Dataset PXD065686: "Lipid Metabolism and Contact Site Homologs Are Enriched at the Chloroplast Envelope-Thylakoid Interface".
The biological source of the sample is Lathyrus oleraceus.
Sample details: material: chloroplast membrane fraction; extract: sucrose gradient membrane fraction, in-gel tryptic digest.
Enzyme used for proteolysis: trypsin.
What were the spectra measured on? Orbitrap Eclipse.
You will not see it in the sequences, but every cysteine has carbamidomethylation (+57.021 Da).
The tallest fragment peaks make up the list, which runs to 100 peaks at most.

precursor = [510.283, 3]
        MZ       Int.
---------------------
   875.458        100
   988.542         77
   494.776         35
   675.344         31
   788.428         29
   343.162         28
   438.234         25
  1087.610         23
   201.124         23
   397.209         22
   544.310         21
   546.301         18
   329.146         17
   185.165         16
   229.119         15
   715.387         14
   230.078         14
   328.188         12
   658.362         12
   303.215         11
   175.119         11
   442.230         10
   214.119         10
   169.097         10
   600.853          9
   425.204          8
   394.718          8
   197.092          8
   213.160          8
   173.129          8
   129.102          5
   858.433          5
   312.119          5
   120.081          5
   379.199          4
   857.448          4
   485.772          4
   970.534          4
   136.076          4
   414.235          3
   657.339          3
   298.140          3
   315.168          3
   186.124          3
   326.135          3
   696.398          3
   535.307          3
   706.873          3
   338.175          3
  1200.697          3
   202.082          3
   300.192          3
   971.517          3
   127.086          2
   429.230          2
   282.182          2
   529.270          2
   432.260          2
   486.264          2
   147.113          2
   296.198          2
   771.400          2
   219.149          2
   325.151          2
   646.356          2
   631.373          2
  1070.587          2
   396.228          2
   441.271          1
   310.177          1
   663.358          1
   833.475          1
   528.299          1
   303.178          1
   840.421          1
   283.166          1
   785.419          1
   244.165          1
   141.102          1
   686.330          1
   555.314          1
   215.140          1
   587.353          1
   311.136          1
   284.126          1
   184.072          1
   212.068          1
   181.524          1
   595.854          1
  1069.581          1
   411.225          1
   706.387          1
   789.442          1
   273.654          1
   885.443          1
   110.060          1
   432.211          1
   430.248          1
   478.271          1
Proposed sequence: VNDLVLSLENEKR
P(correct): 99%
PTMs: none; Molecular formula: C65H113N19O23; Calculated monoisotopic mass: 1527.8257 Da; Backbone bonds with an ion: 12 of 12; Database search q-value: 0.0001; Protein match: Uncharacterized protein (KIW84_064008, A0A9D4WBJ9); Location: 121-133; Precursor neutral mass: 1527.827 Da
Ions assigned:
m/z 173.13: int LS-CO
m/z 175.12: y1
m/z 185.17: int LV-CO
m/z 186.12: a2
m/z 197.09: b2-NH3
m/z 201.12: int LS
m/z 202.08: int ND-CO
m/z 213.16: int LV
m/z 214.12: b2
m/z 229.12: int DL
m/z 230.08: int ND
m/z 273.65: y4(2+)
m/z 282.18: int VLS-H2O
m/z 300.19: int VLS
m/z 303.22: y2
m/z 311.14: b3-H2O
m/z 312.12: b3-NH3
m/z 328.19: int DLV
m/z 329.15: b3
m/z 338.18: y5(2+)
m/z 343.16: int NDL
m/z 394.72: y6(2+)
m/z 414.24: a4
m/z 425.20: b4-NH3
m/z 429.23: y7-H2O(2+)
m/z 432.26: y3
m/z 438.23: y7(2+)
m/z 441.27: int DLVL
m/z 442.23: b4
m/z 485.77: y8-H2O(2+)
m/z 486.26: y8-NH3(2+)
m/z 494.78: y8(2+)
m/z 529.27: y4-NH3
m/z 535.31: y9-H2O(2+)
m/z 544.31: y9(2+)
m/z 546.30: y4
m/z 600.85: y10(2+)
m/z 657.34: y5-H2O
m/z 658.36: y11(2+)
m/z 675.34: y5
m/z 706.39: y12-H2O(2+)
m/z 706.87: y12-NH3(2+)
m/z 715.39: y12(2+)
m/z 771.40: y6-NH3
m/z 788.43: y6
m/z 857.45: y7-H2O
m/z 858.43: y7-NH3
m/z 875.46: y7
m/z 970.53: y8-H2O
m/z 971.52: y8-NH3
m/z 988.54: y8
m/z 1070.59: y9-NH3
m/z 1087.61: y9
m/z 1200.70: y10